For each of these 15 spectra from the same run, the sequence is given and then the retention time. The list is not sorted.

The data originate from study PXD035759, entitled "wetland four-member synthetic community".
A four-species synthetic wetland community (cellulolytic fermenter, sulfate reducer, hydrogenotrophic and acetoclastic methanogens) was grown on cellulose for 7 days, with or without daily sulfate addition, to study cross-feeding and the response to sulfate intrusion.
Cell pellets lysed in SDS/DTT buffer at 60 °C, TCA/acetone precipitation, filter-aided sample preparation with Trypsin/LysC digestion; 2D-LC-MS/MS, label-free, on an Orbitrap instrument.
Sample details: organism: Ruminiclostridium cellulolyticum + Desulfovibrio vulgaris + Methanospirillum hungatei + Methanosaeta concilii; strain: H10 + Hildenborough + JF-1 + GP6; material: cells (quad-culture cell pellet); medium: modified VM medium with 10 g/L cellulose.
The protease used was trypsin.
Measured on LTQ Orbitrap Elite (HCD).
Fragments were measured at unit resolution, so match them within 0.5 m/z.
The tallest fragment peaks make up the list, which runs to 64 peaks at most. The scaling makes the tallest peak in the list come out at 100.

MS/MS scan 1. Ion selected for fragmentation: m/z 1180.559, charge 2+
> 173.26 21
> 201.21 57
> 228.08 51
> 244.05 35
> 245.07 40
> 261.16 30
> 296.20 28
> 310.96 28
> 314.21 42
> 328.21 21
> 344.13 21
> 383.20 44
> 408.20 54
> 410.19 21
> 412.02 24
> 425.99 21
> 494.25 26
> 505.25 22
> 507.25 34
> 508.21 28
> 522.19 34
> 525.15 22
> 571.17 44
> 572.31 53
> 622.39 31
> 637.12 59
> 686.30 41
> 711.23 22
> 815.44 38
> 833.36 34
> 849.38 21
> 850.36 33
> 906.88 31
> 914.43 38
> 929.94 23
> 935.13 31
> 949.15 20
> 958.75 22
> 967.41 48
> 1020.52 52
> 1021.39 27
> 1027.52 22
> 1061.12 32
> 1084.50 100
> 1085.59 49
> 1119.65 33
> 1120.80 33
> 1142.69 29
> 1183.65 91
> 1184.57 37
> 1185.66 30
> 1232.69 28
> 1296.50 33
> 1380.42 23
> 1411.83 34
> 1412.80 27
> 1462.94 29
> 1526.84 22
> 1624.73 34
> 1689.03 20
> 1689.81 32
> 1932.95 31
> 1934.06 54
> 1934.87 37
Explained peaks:
261.16 y2
408.20 y3
571.17 y4
686.30 y5
815.44 y6
914.43 y7
1027.52 y8
1084.50 y9
1183.65 y10
1296.50 y11
1411.83 y12
1932.95 y16
201.21 b2
314.21 b3
525.15 b5
296.20 b3-H2O
410.19 b4-H2O
507.25 b5-H2O
173.26 a2
1085.59 y9 iso1
1184.57 y10 iso1
1412.80 y12 iso1
Best hit: EALNPFYNDIVGIVEDYM[+15.9949]NK
Assignment confidence: very strong
Lower-ranked matches: -
Recorded at 53.2 min

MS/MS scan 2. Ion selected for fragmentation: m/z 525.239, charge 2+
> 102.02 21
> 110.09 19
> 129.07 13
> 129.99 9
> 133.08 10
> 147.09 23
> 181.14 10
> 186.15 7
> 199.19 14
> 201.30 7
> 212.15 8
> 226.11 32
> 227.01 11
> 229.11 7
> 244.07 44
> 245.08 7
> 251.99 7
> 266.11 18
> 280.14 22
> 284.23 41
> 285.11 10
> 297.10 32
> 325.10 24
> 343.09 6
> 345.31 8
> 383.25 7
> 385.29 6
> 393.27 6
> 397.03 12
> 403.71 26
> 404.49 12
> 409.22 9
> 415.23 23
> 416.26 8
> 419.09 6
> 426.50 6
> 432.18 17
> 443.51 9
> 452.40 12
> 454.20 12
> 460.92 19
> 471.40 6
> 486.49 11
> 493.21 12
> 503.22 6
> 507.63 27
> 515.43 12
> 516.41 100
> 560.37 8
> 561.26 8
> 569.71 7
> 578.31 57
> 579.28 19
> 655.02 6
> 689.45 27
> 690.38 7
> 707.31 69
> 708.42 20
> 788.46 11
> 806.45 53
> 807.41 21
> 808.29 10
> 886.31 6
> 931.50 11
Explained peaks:
147.09 y1
284.23 y2
415.23 y3
578.31 y4
707.31 y5
806.45 y6
403.71 y6 2+
460.92 y7 2+
244.07 b2
343.09 b3
129.07 y1-H2O
266.11 y2-H2O
226.11 b2-H2O
325.10 b3-H2O
454.20 b4-H2O
886.31 b7-NH3
102.02 a1
516.41 precursor-H2O 2+
110.09 H immonium
416.26 y3 iso1
579.28 y4 iso1
708.42 y5 iso1
807.41 y6 iso1
Best hit: ENVEYMHK
Assignment confidence: very strong
Lower-ranked matches: -
Recorded at 11.0 min

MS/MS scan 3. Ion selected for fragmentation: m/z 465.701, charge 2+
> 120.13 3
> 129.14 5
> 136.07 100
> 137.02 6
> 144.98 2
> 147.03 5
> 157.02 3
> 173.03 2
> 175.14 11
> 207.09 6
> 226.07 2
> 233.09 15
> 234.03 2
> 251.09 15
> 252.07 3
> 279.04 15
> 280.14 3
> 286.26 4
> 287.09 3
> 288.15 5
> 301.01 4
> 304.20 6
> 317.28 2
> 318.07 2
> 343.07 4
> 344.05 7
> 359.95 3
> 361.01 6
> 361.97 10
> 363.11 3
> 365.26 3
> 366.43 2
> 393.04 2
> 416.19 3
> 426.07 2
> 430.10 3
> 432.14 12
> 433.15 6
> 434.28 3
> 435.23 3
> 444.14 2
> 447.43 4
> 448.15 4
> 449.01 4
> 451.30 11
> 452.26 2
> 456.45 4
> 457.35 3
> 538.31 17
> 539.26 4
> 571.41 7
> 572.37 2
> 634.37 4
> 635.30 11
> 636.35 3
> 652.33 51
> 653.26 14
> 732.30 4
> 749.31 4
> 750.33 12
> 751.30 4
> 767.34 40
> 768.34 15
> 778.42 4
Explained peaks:
175.14 y1
304.20 y2
451.30 y3
538.31 y4
652.33 y5
767.34 y6
279.04 b2
634.37 y5-H2O
635.30 y5-NH3
749.31 y6-H2O
750.33 y6-NH3
251.09 a2
365.26 a3
120.13 F immonium
539.26 y4 iso1
636.35 y5-NH3 iso1
653.26 y5 iso1
751.30 y6-NH3 iso1
768.34 y6 iso1
Best hit: YDNSFER
Assignment confidence: very strong
Lower-ranked matches: -
Recorded at 13.4 min

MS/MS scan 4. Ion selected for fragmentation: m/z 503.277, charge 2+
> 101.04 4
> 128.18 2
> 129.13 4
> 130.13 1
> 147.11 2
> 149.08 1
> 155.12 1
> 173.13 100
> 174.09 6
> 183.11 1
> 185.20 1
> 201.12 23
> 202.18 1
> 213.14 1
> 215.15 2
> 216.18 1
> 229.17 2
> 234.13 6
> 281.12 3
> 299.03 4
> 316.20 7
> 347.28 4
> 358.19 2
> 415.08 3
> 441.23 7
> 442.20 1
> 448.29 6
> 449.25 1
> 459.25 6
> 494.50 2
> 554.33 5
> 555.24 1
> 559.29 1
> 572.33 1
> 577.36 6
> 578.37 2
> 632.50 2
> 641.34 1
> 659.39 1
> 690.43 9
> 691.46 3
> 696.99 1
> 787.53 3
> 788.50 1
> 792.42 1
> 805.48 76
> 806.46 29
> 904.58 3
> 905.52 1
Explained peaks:
234.13 y2
347.28 y3
448.29 y4
577.36 y5
690.43 y6
805.48 y7
904.58 y8
201.12 b2
316.20 b3
659.39 b6
129.13 y1-H2O
787.53 y7-H2O
173.13 a2
449.25 y4 iso1
578.37 y5 iso1
691.46 y6 iso1
806.46 y7 iso1
905.52 y8 iso1
Best hit: TVDLETISK
Assignment confidence: very strong
Lower-ranked matches: -
Recorded at 23.3 min

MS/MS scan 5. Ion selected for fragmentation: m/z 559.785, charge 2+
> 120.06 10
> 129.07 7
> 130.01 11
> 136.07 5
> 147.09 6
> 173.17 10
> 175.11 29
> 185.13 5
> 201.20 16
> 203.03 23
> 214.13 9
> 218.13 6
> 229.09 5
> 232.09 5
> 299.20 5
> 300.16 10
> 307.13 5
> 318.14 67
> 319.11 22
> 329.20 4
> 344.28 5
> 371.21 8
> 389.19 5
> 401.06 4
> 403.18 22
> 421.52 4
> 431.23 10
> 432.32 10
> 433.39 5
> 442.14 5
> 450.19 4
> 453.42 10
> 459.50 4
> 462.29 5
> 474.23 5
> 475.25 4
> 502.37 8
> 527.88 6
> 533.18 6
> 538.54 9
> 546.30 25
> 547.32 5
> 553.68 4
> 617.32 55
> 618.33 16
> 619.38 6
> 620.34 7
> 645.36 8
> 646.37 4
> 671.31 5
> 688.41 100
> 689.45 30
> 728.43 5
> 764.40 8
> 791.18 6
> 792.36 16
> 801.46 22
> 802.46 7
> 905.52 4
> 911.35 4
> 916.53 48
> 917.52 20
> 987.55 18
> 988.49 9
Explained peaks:
232.09 y2
546.30 y5
617.32 y6
688.41 y7
801.46 y8
916.53 y9
987.55 y10
203.03 b2
318.14 b3
431.23 b4
502.37 b5
214.13 y2-H2O
671.31 y7-NH3
185.13 b2-H2O
300.16 b3-H2O
403.18 a4
474.23 a5
175.11 y1 or a2
547.32 y5 iso1
618.33 y6 iso1
689.45 y7 iso1
802.46 y8 iso1
917.52 y9 iso1
988.49 y10 iso1
Best hit: MADIAANLSGR
Assignment confidence: very strong
Lower-ranked matches: -
Recorded at 26.1 min

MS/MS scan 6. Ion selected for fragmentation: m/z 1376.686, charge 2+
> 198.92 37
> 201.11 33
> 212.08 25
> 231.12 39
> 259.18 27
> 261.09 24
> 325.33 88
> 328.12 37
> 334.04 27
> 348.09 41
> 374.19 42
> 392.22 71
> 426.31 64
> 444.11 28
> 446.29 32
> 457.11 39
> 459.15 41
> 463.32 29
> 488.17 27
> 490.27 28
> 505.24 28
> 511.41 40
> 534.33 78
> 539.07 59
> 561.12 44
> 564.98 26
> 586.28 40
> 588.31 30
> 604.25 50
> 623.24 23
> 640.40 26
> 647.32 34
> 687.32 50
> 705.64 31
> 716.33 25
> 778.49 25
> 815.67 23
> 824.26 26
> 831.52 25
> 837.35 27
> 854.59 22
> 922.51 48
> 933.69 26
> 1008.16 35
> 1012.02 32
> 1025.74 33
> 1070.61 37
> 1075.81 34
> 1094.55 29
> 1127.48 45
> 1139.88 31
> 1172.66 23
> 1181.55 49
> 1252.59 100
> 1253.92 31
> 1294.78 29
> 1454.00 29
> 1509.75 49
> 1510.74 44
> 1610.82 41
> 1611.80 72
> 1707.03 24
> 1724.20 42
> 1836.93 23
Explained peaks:
261.09 y2
348.09 y3
463.32 y4
534.33 y5
647.32 y6
922.51 y8
1094.55 y10
1181.55 y11
1252.59 y12
1509.75 y15
1610.82 y16
1836.93 y18
392.22 b3
505.24 b4
604.25 b5
259.18 b2-H2O
374.19 b3-H2O
586.28 b5-H2O
687.32 b6-H2O
1510.74 y15 iso1
Best hit: EFDIVTPNIITGTVASGDQFIADSNK
Assignment confidence: very strong
Lower-ranked matches: -
Recorded at 52.0 min

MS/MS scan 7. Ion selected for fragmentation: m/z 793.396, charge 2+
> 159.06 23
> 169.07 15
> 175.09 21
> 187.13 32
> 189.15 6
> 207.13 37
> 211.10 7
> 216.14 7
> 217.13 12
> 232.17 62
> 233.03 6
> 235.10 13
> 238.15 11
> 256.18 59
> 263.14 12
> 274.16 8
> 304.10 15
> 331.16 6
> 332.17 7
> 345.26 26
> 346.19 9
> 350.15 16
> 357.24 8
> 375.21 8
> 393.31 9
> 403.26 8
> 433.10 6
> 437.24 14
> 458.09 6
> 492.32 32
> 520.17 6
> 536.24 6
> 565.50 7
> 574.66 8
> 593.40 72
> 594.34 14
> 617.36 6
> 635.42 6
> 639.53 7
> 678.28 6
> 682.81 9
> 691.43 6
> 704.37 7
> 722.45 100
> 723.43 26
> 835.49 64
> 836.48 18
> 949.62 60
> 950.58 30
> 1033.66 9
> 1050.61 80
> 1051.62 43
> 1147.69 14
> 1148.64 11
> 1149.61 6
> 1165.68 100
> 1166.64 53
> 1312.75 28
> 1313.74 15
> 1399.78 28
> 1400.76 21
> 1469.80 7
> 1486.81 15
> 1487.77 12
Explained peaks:
175.09 y1
232.17 y2
345.26 y3
492.32 y4
593.40 y5
722.45 y6
835.49 y7
949.62 y8
1050.61 y9
1165.68 y10
1312.75 y11
1399.78 y12
1486.81 y13
187.13 b2
274.16 b3
536.24 b5
704.37 y6-H2O
1033.66 y9-NH3
1147.69 y10-H2O
691.43 y12-H2O 2+
1469.80 y13-NH3
169.07 b2-H2O
256.18 b3-H2O
403.26 b4-H2O
159.06 a2
393.31 a4
594.34 y5 iso1
723.43 y6 iso1
836.48 y7 iso1
950.58 y8 iso1
1051.62 y9 iso1
1166.64 y10 iso1
1313.74 y11 iso1
1400.76 y12 iso1
1487.77 y13 iso1
Best hit: VSSFDTNLETFIGR
Assignment confidence: very strong
Lower-ranked matches: -
Recorded at 49.6 min

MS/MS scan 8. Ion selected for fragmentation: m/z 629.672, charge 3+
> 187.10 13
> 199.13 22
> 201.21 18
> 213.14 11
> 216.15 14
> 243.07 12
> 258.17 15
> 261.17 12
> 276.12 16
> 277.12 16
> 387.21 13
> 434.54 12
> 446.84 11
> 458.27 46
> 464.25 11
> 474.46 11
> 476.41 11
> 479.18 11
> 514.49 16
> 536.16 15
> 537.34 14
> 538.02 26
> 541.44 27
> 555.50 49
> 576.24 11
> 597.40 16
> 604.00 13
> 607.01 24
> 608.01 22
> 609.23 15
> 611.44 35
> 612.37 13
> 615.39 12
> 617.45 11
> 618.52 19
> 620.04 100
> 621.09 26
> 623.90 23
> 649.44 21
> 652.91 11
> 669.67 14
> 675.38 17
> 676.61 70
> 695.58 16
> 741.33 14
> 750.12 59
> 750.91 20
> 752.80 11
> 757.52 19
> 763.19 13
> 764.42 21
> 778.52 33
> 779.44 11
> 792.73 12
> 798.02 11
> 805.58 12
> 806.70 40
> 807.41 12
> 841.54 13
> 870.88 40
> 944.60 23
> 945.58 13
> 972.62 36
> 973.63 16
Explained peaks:
276.12 y2
649.44 y5
778.52 y6
458.27 y7 2+
607.01 y10 2+
277.12 b2
675.38 b5
972.62 b8
555.50 b9 2+
620.04 b10 2+
676.61 b11 2+
750.12 b12 2+
806.70 b13 2+
258.17 y2-H2O
870.88 y14 2+ or b14 2+
623.90 precursor-H2O 3+
779.44 y6 iso1
973.63 b8 iso1
Best hit: FEIREPSLHEIFIEK
Assignment confidence: very strong
Lower-ranked matches: -
Recorded at 52.2 min

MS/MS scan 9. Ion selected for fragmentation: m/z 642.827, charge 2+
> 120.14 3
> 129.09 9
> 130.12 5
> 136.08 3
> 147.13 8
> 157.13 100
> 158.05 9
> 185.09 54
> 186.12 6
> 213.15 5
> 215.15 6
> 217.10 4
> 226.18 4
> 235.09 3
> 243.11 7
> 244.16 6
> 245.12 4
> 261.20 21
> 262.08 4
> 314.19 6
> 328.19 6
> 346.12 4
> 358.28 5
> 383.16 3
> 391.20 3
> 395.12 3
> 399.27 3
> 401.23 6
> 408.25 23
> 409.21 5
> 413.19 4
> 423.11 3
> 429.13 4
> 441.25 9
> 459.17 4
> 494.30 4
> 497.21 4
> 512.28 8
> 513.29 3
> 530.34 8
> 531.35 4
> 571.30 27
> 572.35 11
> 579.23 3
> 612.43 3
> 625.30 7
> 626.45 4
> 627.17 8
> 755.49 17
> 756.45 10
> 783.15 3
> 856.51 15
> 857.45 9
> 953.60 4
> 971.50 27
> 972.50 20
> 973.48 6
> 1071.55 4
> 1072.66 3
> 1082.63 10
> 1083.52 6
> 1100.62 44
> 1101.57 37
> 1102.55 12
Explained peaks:
147.13 y1
261.20 y2
408.25 y3
571.30 y4
755.49 y6
856.51 y7
971.50 y8
1100.62 y9
185.09 b2
314.19 b3
429.13 b4
530.34 b5
129.09 y1-H2O
243.11 y2-H2O
391.20 y3-NH3
953.60 y8-H2O
1082.63 y9-H2O
512.28 b5-H2O
157.13 a2
401.23 a4
120.14 F immonium
136.08 Y immonium
409.21 y3 iso1
513.29 b5-H2O iso1
572.35 y4 iso1
756.45 y6 iso1
857.45 y7 iso1
972.50 y8 iso1
1101.57 y9 iso1
Best hit: ALEDTLAYFNK
Assignment confidence: very strong
Lower-ranked matches: -
Recorded at 42.1 min

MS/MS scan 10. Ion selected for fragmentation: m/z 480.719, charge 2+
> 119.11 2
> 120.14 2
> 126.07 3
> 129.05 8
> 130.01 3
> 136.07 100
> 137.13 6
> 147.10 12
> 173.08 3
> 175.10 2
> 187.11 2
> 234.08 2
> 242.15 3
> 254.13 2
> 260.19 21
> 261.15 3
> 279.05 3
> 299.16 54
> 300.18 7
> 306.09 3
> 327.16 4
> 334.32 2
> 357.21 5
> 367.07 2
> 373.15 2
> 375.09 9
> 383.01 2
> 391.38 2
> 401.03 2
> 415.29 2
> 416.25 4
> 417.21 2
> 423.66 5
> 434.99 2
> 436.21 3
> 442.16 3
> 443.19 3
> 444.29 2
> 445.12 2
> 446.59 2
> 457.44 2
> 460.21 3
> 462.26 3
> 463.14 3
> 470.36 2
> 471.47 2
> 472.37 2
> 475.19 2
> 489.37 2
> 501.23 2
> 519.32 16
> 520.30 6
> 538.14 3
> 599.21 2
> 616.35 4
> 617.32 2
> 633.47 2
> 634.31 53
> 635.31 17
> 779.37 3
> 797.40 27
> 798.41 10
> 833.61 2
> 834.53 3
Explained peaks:
147.10 y1
260.19 y2
375.09 y3
462.26 y4
519.32 y5
634.31 y6
797.40 y7
327.16 b2
442.16 b3
129.05 y1-H2O
242.15 y2-H2O
357.21 y3-H2O
616.35 y6-H2O
779.37 y7-H2O
299.16 a2
520.30 y5 iso1
635.31 y6 iso1
798.41 y7 iso1
Best hit: YYDGSDLK
Assignment confidence: very strong
Lower-ranked matches: -
Recorded at 15.6 min

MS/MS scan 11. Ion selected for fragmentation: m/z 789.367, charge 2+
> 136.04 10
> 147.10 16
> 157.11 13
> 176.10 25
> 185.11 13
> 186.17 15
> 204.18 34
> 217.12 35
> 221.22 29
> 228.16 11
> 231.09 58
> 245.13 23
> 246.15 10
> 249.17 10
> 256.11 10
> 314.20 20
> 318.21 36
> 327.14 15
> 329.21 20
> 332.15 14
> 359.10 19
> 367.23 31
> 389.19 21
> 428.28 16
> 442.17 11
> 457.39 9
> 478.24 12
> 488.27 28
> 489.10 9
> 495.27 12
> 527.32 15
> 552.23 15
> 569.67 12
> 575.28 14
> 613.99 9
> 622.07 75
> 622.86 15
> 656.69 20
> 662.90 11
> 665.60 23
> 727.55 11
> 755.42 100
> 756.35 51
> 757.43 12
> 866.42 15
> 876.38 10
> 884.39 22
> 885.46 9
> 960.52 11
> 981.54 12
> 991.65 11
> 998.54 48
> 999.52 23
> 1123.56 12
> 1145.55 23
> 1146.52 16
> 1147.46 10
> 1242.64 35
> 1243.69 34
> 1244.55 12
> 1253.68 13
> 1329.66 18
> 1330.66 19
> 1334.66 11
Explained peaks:
147.10 y1
204.18 y2
367.23 y3
495.27 y4
755.42 y6
884.39 y7
998.54 y8
1145.55 y9
1242.64 y10
622.07 y10 2+
1329.66 y11
665.60 y11 2+
249.17 b2
186.17 y2-H2O
478.24 y4-NH3
866.42 y7-H2O
231.09 b2-H2O
318.21 b3-H2O
221.22 a2
552.23 a5
136.04 Y immonium
756.35 y6 iso1
885.46 y7 iso1
999.52 y8 iso1
1146.52 y9 iso1
1243.69 y10 iso1
Best hit: FTSPFNEPYQYGK
Assignment confidence: very strong
Lower-ranked matches: -
Recorded at 37.2 min

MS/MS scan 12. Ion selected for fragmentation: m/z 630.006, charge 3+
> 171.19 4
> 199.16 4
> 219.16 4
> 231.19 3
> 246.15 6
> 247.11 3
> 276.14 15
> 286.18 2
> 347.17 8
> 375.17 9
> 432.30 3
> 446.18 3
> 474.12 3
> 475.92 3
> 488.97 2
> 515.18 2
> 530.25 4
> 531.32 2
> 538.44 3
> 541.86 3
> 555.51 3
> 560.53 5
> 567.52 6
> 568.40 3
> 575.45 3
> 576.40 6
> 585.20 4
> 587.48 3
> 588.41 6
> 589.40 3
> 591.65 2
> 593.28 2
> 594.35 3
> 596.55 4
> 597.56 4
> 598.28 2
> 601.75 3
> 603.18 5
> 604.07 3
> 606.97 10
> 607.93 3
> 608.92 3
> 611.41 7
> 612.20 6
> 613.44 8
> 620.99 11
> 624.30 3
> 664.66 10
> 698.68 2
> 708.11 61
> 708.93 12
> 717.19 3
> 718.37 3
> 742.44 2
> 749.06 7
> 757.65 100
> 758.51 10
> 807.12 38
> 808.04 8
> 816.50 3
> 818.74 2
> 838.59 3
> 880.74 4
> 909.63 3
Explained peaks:
530.25 y4
742.44 y6
606.97 y10 2+
664.66 y11 2+
708.11 y12 2+
757.65 y13 2+
807.12 y14 2+
276.14 b3
375.17 b4
613.44 b12-H2O 2+
347.17 a4
Best hit: AGFVVSDSNLRPDNKLR
Assignment confidence: very strong
Lower-ranked matches: -
Recorded at 30.6 min

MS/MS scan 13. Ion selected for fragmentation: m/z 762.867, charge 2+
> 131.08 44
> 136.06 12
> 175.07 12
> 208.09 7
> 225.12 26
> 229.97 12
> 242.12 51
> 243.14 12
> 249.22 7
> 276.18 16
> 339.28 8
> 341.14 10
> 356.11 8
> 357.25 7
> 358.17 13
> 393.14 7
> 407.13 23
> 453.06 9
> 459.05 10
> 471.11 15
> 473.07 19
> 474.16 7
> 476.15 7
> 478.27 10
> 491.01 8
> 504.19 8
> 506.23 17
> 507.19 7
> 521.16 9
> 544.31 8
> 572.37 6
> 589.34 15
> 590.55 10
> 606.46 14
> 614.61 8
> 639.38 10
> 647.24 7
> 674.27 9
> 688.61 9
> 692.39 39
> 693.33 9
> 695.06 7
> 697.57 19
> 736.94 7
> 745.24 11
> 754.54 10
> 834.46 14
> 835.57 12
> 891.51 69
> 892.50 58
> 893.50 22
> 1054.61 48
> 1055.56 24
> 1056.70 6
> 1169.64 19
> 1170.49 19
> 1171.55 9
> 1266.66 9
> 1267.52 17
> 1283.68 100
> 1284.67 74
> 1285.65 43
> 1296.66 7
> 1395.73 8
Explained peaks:
175.07 y1
276.18 y2
407.13 y3
506.23 y4
692.39 y5
834.46 y7
891.51 y8
1054.61 y9
1169.64 y10
1283.68 y11
242.12 b2
356.11 b3
471.11 b4
1266.66 y11-NH3
697.57 y12-H2O 2+
225.12 b2-NH3
339.28 b3-NH3
453.06 b4-H2O
745.24 b7-NH3
674.27 b6-NH3 or y5-H2O
136.06 Y immonium
507.19 y4 iso1
693.33 y5 iso1
1055.56 y9 iso1
1284.67 y11 iso1
Best hit: LQNDYGAAWVMTR
Assignment confidence: very strong
Lower-ranked matches: -
Recorded at 38.6 min

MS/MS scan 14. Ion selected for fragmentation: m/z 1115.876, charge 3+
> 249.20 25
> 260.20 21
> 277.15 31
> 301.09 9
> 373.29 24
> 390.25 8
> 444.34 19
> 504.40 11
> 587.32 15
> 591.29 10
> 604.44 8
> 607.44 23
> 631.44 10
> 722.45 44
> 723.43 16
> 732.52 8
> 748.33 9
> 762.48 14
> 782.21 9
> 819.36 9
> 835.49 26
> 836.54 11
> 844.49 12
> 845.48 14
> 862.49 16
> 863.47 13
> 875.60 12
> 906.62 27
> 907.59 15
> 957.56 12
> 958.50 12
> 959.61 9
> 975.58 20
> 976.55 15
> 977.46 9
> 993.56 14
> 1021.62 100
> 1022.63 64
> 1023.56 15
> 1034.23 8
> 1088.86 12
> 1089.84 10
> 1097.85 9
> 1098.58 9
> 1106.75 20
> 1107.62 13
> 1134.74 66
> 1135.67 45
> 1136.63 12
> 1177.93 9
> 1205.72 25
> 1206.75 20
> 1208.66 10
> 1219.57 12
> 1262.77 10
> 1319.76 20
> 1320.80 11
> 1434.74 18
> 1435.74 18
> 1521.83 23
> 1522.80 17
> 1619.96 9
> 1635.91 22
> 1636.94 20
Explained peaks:
260.20 y2
373.29 y3
444.34 y4
607.44 y5
722.45 y6
835.49 y7
906.62 y8
1021.62 y9
1134.74 y10
1205.72 y11
1319.76 y12
1434.74 y13
1521.83 y14
1635.91 y15
1034.23 y19 2+
277.15 b2
390.25 b3
504.40 b4
591.29 b5
993.56 b9
1208.66 b11
1106.75 b21 2+
762.48 b7-NH3
862.49 b8-H2O
975.58 b9-H2O
249.20 a2
723.43 y6 iso1
836.54 y7 iso1
907.59 y8 iso1
1022.63 y9 iso1
1135.67 y10 iso1
1206.75 y11 iso1
1320.80 y12 iso1
1435.74 y13 iso1
1522.80 y14 iso1
1636.94 y15 iso1
Best hit: YLLNSSTTINTANADMNSDNAIDAIDYALLK
Assignment confidence: very strong
Lower-ranked matches: -
Recorded at 52.1 min

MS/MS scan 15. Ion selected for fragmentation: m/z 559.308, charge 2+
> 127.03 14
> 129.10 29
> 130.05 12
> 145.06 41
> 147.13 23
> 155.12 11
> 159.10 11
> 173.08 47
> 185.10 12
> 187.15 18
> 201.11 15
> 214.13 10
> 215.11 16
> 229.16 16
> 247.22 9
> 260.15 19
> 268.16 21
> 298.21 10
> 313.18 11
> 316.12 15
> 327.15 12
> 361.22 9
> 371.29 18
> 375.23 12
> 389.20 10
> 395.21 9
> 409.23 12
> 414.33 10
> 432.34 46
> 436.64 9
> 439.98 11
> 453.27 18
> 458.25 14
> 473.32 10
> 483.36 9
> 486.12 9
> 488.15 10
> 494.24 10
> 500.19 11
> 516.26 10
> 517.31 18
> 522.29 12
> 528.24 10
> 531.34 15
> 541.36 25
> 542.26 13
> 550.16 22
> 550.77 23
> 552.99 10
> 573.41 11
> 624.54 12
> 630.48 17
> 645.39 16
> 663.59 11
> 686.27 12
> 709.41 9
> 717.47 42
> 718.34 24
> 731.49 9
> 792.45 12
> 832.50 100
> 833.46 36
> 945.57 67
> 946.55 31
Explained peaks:
147.13 y1
260.15 y2
389.20 y3
517.31 y4
630.48 y5
717.47 y6
832.50 y7
945.57 y8
473.32 y8 2+
173.08 b2
129.10 y1-H2O
371.29 y3-H2O
155.12 b2-H2O
268.16 b3-H2O
145.06 a2
718.34 y6 iso1
833.46 y7 iso1
946.55 y8 iso1
Best hit: ATLDSIQEIK
Assignment confidence: very strong
Lower-ranked matches: -
Recorded at 27.0 min